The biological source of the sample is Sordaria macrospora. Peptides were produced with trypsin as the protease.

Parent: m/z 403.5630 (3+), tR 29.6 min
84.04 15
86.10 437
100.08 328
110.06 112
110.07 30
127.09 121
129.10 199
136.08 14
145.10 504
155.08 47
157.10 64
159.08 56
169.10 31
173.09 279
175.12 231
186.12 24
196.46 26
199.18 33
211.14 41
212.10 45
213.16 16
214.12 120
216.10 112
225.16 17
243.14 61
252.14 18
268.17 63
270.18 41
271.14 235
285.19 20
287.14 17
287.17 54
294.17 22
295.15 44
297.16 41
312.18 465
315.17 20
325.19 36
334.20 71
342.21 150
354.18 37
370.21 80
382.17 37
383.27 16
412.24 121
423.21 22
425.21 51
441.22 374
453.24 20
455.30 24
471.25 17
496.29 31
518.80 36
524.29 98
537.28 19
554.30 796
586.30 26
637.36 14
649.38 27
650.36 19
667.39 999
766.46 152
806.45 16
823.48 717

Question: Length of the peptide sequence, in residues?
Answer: Its length is 12 residues.

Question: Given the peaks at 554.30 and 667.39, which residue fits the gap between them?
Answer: The peaks are 113.09 apart, matching leucine or isoleucine (L/I) with residue mass 113.08.

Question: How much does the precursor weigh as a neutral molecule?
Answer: Subtract 1.00728 from the m/z and multiply the result by 3: 1207.667 Da.

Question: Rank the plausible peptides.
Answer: ATGGVGVILEHR
How sure: 99%

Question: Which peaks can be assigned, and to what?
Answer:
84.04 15 immonium E-H2O
86.10 437 immonium L/I
100.08 328 n/a
110.06 112 n/a
110.07 30 immonium H
127.09 121 n/a
129.10 199 int. GV-CO
136.08 14 n/a
145.10 504 a2
155.08 47 b2-H2O
157.10 64 int. GV
159.08 56 int. TG
169.10 31 n/a
173.09 279 b2
175.12 231 y1
186.12 24 n/a
196.46 26 n/a
199.18 33 n/a
211.14 41 n/a
212.10 45 b3-H2O
213.16 16 int. VI
214.12 120 int. GGV
216.10 112 int. TGG
225.16 17 n/a
243.14 61 n/a
252.14 18 n/a
268.17 63 n/a
270.18 41 int. GVI
271.14 235 int. GGVG
285.19 20 n/a
287.14 17 b4
287.17 54 n/a
294.17 22 y2-H2O
295.15 44 y2-NH3
297.16 41 n/a
312.18 465 y2
315.17 20 int. TGGV
325.19 36 y5-H2O++
334.20 71 y5++
342.21 150 n/a
354.18 37 n/a
370.21 80 n/a
382.17 37 n/a
383.27 16 n/a
412.24 121 y7++
423.21 22 y3-H2O
425.21 51 b6-H2O
441.22 374 y3
453.24 20 n/a
455.30 24 n/a
471.25 17 n/a
496.29 31 n/a
518.80 36 y10++
524.29 98 b7-H2O
537.28 19 y4-NH3
554.30 796 y4
586.30 26 n/a
637.36 14 b8-H2O
649.38 27 y5-H2O
650.36 19 y5-NH3
667.39 999 y5
766.46 152 y6
806.45 16 y7-NH3
823.48 717 y7

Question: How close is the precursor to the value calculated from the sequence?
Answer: Against the calculated m/z of 403.5630, the error is -0.1 ppm.

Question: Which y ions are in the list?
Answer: y1, y2, y3, y4, y5, y6, y7 and y10.

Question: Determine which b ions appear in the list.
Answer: b2 and b4.